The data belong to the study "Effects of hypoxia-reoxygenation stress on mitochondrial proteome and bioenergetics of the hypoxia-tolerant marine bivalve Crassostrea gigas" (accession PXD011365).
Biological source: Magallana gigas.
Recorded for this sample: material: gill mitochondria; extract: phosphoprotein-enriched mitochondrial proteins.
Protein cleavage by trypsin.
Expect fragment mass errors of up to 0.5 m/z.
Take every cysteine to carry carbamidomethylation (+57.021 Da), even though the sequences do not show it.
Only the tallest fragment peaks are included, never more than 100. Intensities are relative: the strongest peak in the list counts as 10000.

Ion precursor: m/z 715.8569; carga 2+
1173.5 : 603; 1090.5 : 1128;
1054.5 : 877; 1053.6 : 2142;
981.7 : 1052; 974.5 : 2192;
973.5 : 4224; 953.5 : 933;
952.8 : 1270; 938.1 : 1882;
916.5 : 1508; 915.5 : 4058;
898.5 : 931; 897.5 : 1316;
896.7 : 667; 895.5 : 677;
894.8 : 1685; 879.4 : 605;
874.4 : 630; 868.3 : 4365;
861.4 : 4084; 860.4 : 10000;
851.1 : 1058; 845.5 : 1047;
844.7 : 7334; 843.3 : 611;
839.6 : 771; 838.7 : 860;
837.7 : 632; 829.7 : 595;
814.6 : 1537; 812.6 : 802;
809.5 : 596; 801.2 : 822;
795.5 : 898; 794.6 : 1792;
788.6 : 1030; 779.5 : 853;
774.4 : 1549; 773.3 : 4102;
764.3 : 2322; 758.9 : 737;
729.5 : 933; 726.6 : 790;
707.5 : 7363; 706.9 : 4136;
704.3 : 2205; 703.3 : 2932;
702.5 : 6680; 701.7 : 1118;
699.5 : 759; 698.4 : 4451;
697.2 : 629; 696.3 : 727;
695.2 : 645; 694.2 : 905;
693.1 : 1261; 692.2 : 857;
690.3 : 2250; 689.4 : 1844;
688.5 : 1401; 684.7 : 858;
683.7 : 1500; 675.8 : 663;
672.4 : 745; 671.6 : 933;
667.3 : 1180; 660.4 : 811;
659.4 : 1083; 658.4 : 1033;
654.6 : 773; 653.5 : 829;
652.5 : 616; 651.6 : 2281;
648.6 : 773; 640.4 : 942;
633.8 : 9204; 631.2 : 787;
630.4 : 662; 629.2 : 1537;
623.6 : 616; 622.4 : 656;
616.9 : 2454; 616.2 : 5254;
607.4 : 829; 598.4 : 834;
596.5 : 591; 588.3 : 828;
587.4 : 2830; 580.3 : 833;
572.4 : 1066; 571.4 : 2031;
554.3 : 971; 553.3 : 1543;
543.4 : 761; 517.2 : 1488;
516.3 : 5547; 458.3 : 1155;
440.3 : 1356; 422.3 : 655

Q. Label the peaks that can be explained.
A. 860.4 y8, 516.3 y4, 973.5 y9, 706.9 prec-H2O^2, 773.3 y7, 861.4 y8 iso1, 915.5 b10, 587.4 y5 or y11^2, 974.5 y9 iso1, 571.4 b6, 774.4 y7 iso1, 553.3 b6-H2O, 916.5 b10 iso1, 517.2 y4 iso1, 440.3 b5-H2O, 897.5 b10-H2O, 458.3 b5, 658.4 b7, 640.4 b7-H2O, 729.5 b8, 898.5 b10-H2O iso1, 543.4 a6, 672.4 y13^2, 1173.5 y11

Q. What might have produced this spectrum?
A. SGISLISADAPEDR
Assignment confidence: confident

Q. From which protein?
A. Uncharacterized protein (A0A8W8HUI2), residues 41 to 54.

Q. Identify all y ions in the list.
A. y4, y7, y8, y9, y11 and y13.

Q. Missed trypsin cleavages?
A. None were missed.

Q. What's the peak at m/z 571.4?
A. Identity of m/z 571.4: b6 - the first 6 residues (SGISLI), charge 1+.